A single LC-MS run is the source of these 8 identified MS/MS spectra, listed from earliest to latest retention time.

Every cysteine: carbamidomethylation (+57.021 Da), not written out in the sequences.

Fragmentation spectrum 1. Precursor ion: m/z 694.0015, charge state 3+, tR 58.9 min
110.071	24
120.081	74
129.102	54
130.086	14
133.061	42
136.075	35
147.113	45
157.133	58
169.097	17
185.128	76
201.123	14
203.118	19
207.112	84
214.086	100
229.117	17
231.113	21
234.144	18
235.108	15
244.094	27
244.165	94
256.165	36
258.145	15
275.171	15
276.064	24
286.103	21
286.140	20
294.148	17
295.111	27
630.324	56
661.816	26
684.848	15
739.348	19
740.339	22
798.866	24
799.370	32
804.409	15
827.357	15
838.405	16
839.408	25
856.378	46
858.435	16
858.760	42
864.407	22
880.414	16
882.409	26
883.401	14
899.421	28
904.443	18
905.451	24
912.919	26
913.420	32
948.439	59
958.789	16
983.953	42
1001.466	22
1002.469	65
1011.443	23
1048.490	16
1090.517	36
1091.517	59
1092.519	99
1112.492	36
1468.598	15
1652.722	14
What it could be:
1. IAALDTNTSCFFSHRDPK (90%)
Fragment assignments:
110.071	24	Imm-H
120.081	74	Imm-F
129.102	54	y1-H2O
130.086	14	y1-NH3
133.061	42	unknown
136.075	35	unknown
147.113	45	y1
157.133	58	a2
169.097	17	unknown
185.128	76	b2
201.123	14	unknown
203.118	19	unknown
207.112	84	unknown
214.086	100	unknown
229.117	17	unknown
231.113	21	unknown
234.144	18	unknown
235.108	15	unknown
244.094	27	unknown
244.165	94	y2
256.165	36	b3
258.145	15	unknown
275.171	15	unknown
276.064	24	unknown
286.103	21	unknown
286.140	20	unknown
294.148	17	unknown
295.111	27	unknown
630.324	56	unknown
661.816	26	unknown
684.848	15	unknown
739.348	19	unknown
740.339	22	unknown
798.866	24	y13²⁺
799.370	32	y13²⁺ 13C
804.409	15	unknown
827.357	15	unknown
838.405	16	unknown
839.408	25	unknown
856.378	46	y14²⁺
858.435	16	unknown
858.760	42	unknown
864.407	22	unknown
880.414	16	unknown
882.409	26	unknown
883.401	14	unknown
899.421	28	unknown
904.443	18	unknown
905.451	24	unknown
912.919	26	y15²⁺
913.420	32	y15²⁺ 13C
948.439	59	y16²⁺
958.789	16	unknown
983.953	42	y17²⁺
1001.466	22	unknown
1002.469	65	unknown
1011.443	23	unknown
1048.490	16	unknown
1090.517	36	unknown
1091.517	59	unknown
1092.519	99	unknown
1112.492	36	unknown
1468.598	15	unknown
1652.722	14	unknown

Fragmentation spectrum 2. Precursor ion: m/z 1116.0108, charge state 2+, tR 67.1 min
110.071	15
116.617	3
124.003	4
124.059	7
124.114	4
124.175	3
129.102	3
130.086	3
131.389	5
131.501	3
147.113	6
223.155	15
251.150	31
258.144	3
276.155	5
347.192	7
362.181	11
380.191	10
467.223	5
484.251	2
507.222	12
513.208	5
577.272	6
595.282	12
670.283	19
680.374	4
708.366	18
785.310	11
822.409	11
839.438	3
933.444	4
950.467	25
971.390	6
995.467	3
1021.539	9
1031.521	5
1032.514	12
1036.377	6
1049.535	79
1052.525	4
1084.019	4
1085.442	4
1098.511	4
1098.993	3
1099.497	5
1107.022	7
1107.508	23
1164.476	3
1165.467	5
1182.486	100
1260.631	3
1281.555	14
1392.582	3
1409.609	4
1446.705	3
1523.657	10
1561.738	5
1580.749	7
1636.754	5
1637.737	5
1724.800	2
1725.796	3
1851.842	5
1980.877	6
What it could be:
1. HLESQLNQVPNWDYCAEK (99%)
Fragment assignments:
110.071	15	Imm-H
116.617	3	unknown
124.003	4	unknown
124.059	7	unknown
124.114	4	unknown
124.175	3	unknown
129.102	3	y1-H2O
130.086	3	y1-NH3
131.389	5	unknown
131.501	3	unknown
147.113	6	y1
223.155	15	a2
251.150	31	b2
258.144	3	y2-H2O
276.155	5	y2
347.192	7	y3
362.181	11	b3-H2O
380.191	10	b3
467.223	5	b4
484.251	2	QLNQ internal
507.222	12	y4
513.208	5	PNWD internal
577.272	6	b5-H2O
595.282	12	b5
670.283	19	y5
680.374	4	a6
708.366	18	b6
785.310	11	y6
822.409	11	b7
839.438	3	unknown
933.444	4	b8-NH3
950.467	25	b8
971.390	6	y7
995.467	3	unknown
1021.539	9	a9
1031.521	5	b9-H2O
1032.514	12	b9-NH3
1036.377	6	unknown
1049.535	79	b9
1052.525	4	unknown
1084.019	4	unknown
1085.442	4	y8
1098.511	4	unknown
1098.993	3	unknown
1099.497	5	unknown
1107.022	7	unknown
1107.508	23	unknown
1164.476	3	y9-H2O
1165.467	5	y9-NH3
1182.486	100	y9
1260.631	3	b11
1281.555	14	y10
1392.582	3	y11-NH3
1409.609	4	y11
1446.705	3	b12
1523.657	10	y12
1561.738	5	b13
1580.749	7	unknown
1636.754	5	y13
1637.737	5	unknown
1724.800	2	b14
1725.796	3	b14 13C
1851.842	5	y15
1980.877	6	y16

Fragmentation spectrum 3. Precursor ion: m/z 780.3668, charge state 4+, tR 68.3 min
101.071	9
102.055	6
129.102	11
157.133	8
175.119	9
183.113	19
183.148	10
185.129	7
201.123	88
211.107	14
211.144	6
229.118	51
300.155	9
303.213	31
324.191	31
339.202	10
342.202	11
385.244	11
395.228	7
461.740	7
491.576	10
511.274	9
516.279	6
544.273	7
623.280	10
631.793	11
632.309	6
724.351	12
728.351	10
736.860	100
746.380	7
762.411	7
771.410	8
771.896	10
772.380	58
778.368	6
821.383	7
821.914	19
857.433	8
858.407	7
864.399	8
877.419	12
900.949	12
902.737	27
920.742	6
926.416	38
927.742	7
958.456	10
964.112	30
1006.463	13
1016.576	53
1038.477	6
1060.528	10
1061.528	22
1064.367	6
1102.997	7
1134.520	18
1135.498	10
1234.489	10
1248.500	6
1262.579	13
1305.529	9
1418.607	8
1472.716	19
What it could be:
1. EVLADEEKECDSAVAPIQQEMNDVDKR (99%)
Fragment assignments:
101.071	9	Imm-Q
102.055	6	a1
129.102	11	unknown
157.133	8	LA-CO internal
175.119	9	y1
183.113	19	unknown
183.148	10	PI-CO internal
185.129	7	LA internal
201.123	88	a2
211.107	14	b2-H2O
211.144	6	PI internal
229.118	51	b2
300.155	9	LAD internal
303.213	31	y2
324.191	31	b3-H2O
339.202	10	PIQ internal
342.202	11	b3
385.244	11	unknown
395.228	7	b4-H2O
461.740	7	unknown
491.576	10	y12³⁺
511.274	9	unknown
516.279	6	unknown
544.273	7	unknown
623.280	10	y10-NH3²⁺
631.793	11	y10²⁺
632.309	6	unknown
724.351	12	unknown
728.351	10	y12-NH3²⁺
736.860	100	y12²⁺
746.380	7	y6
762.411	7	unknown
771.410	8	unknown
771.896	10	unknown
772.380	58	y13²⁺
778.368	6	y20³⁺
821.383	7	y21³⁺
821.914	19	y14²⁺
857.433	8	y15²⁺
858.407	7	unknown
864.399	8	y22³⁺
877.419	12	y7
900.949	12	y16²⁺
902.737	27	y23³⁺
920.742	6	unknown
926.416	38	y24³⁺
927.742	7	unknown
958.456	10	y17²⁺
964.112	30	y25³⁺
1006.463	13	y8
1016.576	53	unknown
1038.477	6	y18²⁺
1060.528	10	unknown
1061.528	22	unknown
1064.367	6	unknown
1102.997	7	y19²⁺
1134.520	18	y9
1135.498	10	unknown
1234.489	10	unknown
1248.500	6	unknown
1262.579	13	y10
1305.529	9	unknown
1418.607	8	unknown
1472.716	19	y12

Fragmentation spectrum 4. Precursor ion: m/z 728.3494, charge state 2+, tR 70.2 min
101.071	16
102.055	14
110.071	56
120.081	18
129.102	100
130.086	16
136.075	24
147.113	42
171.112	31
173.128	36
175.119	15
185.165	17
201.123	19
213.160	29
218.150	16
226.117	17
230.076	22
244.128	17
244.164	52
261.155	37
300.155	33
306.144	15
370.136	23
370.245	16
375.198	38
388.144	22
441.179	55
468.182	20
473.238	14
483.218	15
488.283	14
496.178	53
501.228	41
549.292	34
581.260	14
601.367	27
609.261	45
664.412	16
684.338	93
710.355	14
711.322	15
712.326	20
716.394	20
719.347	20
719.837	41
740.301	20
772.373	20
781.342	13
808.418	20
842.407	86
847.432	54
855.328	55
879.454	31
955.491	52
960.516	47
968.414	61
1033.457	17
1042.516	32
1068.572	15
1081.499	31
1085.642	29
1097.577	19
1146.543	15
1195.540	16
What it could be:
1. DNEHLMDLLNNK (99%)
Fragment assignments:
101.071	16	unknown
102.055	14	Imm-E
110.071	56	Imm-H
120.081	18	unknown
129.102	100	y1-H2O
130.086	16	y1-NH3
136.075	24	unknown
147.113	42	y1
171.112	31	unknown
173.128	36	unknown
175.119	15	unknown
185.165	17	unknown
201.123	19	unknown
213.160	29	unknown
218.150	16	unknown
226.117	17	unknown
230.076	22	b2
244.128	17	y2-NH3
244.164	52	unknown
261.155	37	y2
300.155	33	unknown
306.144	15	unknown
370.136	23	unknown
370.245	16	unknown
375.198	38	y3
388.144	22	unknown
441.179	55	unknown
468.182	20	a4
473.238	14	unknown
483.218	15	unknown
488.283	14	y4
496.178	53	b4
501.228	41	unknown
549.292	34	y9²⁺
581.260	14	unknown
601.367	27	y5
609.261	45	b5
664.412	16	unknown
684.338	93	unknown
710.355	14	unknown
711.322	15	unknown
712.326	20	unknown
716.394	20	y6
719.347	20	precursor-H2O²⁺
719.837	41	precursor-NH3²⁺
740.301	20	b6
772.373	20	unknown
781.342	13	unknown
808.418	20	unknown
842.407	86	unknown
847.432	54	y7
855.328	55	b7
879.454	31	unknown
955.491	52	unknown
960.516	47	y8
968.414	61	b8
1033.457	17	unknown
1042.516	32	unknown
1068.572	15	unknown
1081.499	31	b9
1085.642	29	unknown
1097.577	19	y9
1146.543	15	unknown
1195.540	16	b10

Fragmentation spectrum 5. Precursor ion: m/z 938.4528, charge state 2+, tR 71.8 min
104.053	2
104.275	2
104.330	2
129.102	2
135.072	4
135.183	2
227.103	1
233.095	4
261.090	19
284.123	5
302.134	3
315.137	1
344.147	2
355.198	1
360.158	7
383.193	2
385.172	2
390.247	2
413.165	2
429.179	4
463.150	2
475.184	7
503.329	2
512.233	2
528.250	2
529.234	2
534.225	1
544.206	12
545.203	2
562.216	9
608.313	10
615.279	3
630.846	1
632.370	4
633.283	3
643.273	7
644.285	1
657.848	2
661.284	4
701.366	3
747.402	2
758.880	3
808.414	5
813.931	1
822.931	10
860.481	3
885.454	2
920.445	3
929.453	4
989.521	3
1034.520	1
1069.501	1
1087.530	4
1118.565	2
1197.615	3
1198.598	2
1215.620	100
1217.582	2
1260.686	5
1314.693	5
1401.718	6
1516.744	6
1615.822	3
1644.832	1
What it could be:
1. MEVDSVPEELDEISRK (99%)
Fragment assignments:
104.053	2	Imm-M
104.275	2	unknown
104.330	2	unknown
129.102	2	y1-H2O
135.072	4	unknown
135.183	2	unknown
227.103	1	PE internal
233.095	4	a2
261.090	19	b2
284.123	5	VDS-H2O internal
302.134	3	VDS internal
315.137	1	unknown
344.147	2	EVD internal
355.198	1	unknown
360.158	7	b3
383.193	2	unknown
385.172	2	unknown
390.247	2	y3
413.165	2	unknown
429.179	4	unknown
463.150	2	unknown
475.184	7	b4
503.329	2	y4
512.233	2	unknown
528.250	2	unknown
529.234	2	unknown
534.225	1	a5
544.206	12	b5-H2O
545.203	2	unknown
562.216	9	b5
608.313	10	y10²⁺
615.279	3	unknown
630.846	1	unknown
632.370	4	y5
633.283	3	unknown
643.273	7	b6-H2O
644.285	1	unknown
657.848	2	y11²⁺
661.284	4	b6
701.366	3	y12²⁺
747.402	2	y6
758.880	3	y13²⁺
808.414	5	y14²⁺
813.931	1	unknown
822.931	10	unknown
860.481	3	y7
885.454	2	unknown
920.445	3	unknown
929.453	4	precursor-H2O²⁺
989.521	3	y8
1034.520	1	unknown
1069.501	1	unknown
1087.530	4	unknown
1118.565	2	y9
1197.615	3	y10-H2O
1198.598	2	y10-NH3
1215.620	100	y10
1217.582	2	unknown
1260.686	5	unknown
1314.693	5	y11
1401.718	6	y12
1516.744	6	y13
1615.822	3	y14
1644.832	1	unknown

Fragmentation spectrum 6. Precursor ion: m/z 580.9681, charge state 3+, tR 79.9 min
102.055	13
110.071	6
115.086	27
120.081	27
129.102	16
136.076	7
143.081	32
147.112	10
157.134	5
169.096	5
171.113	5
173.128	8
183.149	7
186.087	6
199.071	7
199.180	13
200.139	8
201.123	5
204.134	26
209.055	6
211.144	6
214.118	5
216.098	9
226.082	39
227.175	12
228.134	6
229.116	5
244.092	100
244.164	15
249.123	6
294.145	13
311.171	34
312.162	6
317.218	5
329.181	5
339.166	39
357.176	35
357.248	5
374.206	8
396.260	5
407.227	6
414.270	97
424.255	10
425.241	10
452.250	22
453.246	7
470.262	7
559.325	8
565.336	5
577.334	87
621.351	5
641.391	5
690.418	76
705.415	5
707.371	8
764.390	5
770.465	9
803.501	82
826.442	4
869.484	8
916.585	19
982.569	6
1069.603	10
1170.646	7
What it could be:
1. AAANGDATSLDLFHLPK (99%)
Fragment assignments:
102.055	13	unknown
110.071	6	Imm-H
115.086	27	a2
120.081	27	Imm-F
129.102	16	y1-H2O
136.076	7	unknown
143.081	32	b2
147.112	10	y1
157.134	5	unknown
169.096	5	unknown
171.113	5	unknown
173.128	8	unknown
183.149	7	unknown
186.087	6	unknown
199.071	7	unknown
199.180	13	unknown
200.139	8	unknown
201.123	5	unknown
204.134	26	unknown
209.055	6	unknown
211.144	6	unknown
214.118	5	b3
216.098	9	unknown
226.082	39	unknown
227.175	12	unknown
228.134	6	unknown
229.116	5	unknown
244.092	100	unknown
244.164	15	y2
249.123	6	unknown
294.145	13	unknown
311.171	34	unknown
312.162	6	unknown
317.218	5	unknown
329.181	5	unknown
339.166	39	unknown
357.176	35	unknown
357.248	5	y3
374.206	8	unknown
396.260	5	unknown
407.227	6	unknown
414.270	97	unknown
424.255	10	unknown
425.241	10	unknown
452.250	22	unknown
453.246	7	unknown
470.262	7	unknown
559.325	8	unknown
565.336	5	unknown
577.334	87	unknown
621.351	5	y11²⁺
641.391	5	unknown
690.418	76	unknown
705.415	5	unknown
707.371	8	y13²⁺
764.390	5	y14²⁺
770.465	9	unknown
803.501	82	unknown
826.442	4	unknown
869.484	8	y7
916.585	19	unknown
982.569	6	y8
1069.603	10	y9
1170.646	7	y10
Further peaks fit a co-eluting peptide: ENILIYPIGK/2 at m/z 580.34, with 204.134 is y2, 244.092 is b2, 317.218 is y3, 357.176 is b3, 414.270 is y4, 470.262 is b4, 577.334 is y5, 690.418 is y6, 803.501 is y7, 916.585 is y8

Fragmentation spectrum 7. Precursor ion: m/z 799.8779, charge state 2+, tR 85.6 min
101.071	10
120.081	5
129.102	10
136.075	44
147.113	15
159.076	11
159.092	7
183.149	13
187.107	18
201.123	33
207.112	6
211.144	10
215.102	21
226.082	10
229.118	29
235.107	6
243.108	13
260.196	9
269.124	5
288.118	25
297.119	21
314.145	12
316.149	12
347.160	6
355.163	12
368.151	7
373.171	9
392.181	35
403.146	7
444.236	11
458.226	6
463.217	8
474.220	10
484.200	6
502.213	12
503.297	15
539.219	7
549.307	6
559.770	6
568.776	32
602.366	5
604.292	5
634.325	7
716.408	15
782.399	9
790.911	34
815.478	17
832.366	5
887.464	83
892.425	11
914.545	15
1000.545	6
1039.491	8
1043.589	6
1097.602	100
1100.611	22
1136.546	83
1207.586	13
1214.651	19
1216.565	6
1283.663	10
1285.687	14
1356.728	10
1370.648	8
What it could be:
1. DIYAPFTDEEISAK (90%)
Fragment assignments:
101.071	10	unknown
120.081	5	Imm-F
129.102	10	y1-H2O
136.075	44	Imm-Y
147.113	15	y1
159.076	11	unknown
159.092	7	unknown
183.149	13	unknown
187.107	18	unknown
201.123	33	a2
207.112	6	unknown
211.144	10	unknown
215.102	21	unknown
226.082	10	unknown
229.118	29	b2
235.107	6	unknown
243.108	13	unknown
260.196	9	unknown
269.124	5	unknown
288.118	25	unknown
297.119	21	unknown
314.145	12	unknown
316.149	12	unknown
347.160	6	unknown
355.163	12	unknown
368.151	7	unknown
373.171	9	unknown
392.181	35	b3
403.146	7	unknown
444.236	11	unknown
458.226	6	unknown
463.217	8	b4
474.220	10	unknown
484.200	6	unknown
502.213	12	unknown
503.297	15	unknown
539.219	7	unknown
549.307	6	unknown
559.770	6	y10-H2O²⁺
568.776	32	y10²⁺
602.366	5	unknown
604.292	5	y11²⁺
634.325	7	unknown
716.408	15	unknown
782.399	9	unknown
790.911	34	unknown
815.478	17	unknown
832.366	5	unknown
887.464	83	unknown
892.425	11	y8
914.545	15	unknown
1000.545	6	unknown
1039.491	8	y9
1043.589	6	unknown
1097.602	100	unknown
1100.611	22	unknown
1136.546	83	y10
1207.586	13	y11
1214.651	19	unknown
1216.565	6	unknown
1283.663	10	unknown
1285.687	14	unknown
1356.728	10	unknown
1370.648	8	y12
Further peaks fit a co-eluting peptide: DVTGEPLPGVNIMEK/2 at m/z 799.91, with 215.102 is b2, 316.149 is b3, 373.171 is b4, 502.213 is b5, 634.325 is y5, 887.464 is y8, 1000.545 is y9, 1097.602 is y10, 1283.663 is y12

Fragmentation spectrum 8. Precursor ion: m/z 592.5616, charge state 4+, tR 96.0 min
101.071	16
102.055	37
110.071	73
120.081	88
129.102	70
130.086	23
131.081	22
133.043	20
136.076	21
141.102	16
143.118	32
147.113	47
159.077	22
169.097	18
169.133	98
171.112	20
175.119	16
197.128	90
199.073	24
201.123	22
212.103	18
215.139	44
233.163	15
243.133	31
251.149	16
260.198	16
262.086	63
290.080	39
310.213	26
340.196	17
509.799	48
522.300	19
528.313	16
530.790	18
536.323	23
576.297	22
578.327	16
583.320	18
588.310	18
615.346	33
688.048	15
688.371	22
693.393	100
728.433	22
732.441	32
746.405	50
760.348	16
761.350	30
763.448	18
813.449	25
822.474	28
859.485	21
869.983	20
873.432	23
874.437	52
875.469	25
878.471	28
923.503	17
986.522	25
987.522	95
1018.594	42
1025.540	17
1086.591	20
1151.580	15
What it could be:
1. CEPNKLDELLHPVFDKTALK (90%)
Fragment assignments:
101.071	16	unknown
102.055	37	Imm-E
110.071	73	Imm-H
120.081	88	Imm-F
129.102	70	y1-H2O
130.086	23	y1-NH3
131.081	22	unknown
133.043	20	a1
136.076	21	unknown
141.102	16	unknown
143.118	32	unknown
147.113	47	y1
159.077	22	unknown
169.097	18	unknown
169.133	98	unknown
171.112	20	unknown
175.119	16	unknown
197.128	90	unknown
199.073	24	unknown
201.123	22	unknown
212.103	18	unknown
215.139	44	unknown
233.163	15	unknown
243.133	31	unknown
251.149	16	unknown
260.198	16	y2
262.086	63	a2
290.080	39	b2
310.213	26	unknown
340.196	17	PNK internal
509.799	48	y9²⁺
522.300	19	unknown
528.313	16	unknown
530.790	18	unknown
536.323	23	unknown
576.297	22	unknown
578.327	16	y10²⁺
583.320	18	unknown
588.310	18	precursor-NH3⁴⁺
615.346	33	unknown
688.048	15	unknown
688.371	22	PVFDKT internal
693.393	100	y18³⁺
728.433	22	unknown
732.441	32	unknown
746.405	50	unknown
760.348	16	unknown
761.350	30	unknown
763.448	18	unknown
813.449	25	y14²⁺
822.474	28	y7
859.485	21	unknown
869.983	20	y15²⁺
873.432	23	unknown
874.437	52	unknown
875.469	25	unknown
878.471	28	unknown
923.503	17	unknown
986.522	25	unknown
987.522	95	unknown
1018.594	42	y9
1025.540	17	unknown
1086.591	20	unknown
1151.580	15	unknown

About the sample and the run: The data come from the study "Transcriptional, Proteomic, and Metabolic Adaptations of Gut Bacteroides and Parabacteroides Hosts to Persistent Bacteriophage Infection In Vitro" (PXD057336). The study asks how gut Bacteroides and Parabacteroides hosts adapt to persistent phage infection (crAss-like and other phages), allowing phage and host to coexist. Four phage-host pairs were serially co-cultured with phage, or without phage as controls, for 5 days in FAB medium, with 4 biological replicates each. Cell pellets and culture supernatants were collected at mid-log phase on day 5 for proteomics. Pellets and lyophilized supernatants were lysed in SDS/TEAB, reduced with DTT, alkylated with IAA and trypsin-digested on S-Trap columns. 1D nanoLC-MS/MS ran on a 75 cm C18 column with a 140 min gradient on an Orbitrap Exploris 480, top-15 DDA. Digestion: trypsin. The instrument in this experiment was Orbitrap Exploris 480; ions were fragmented by HCD.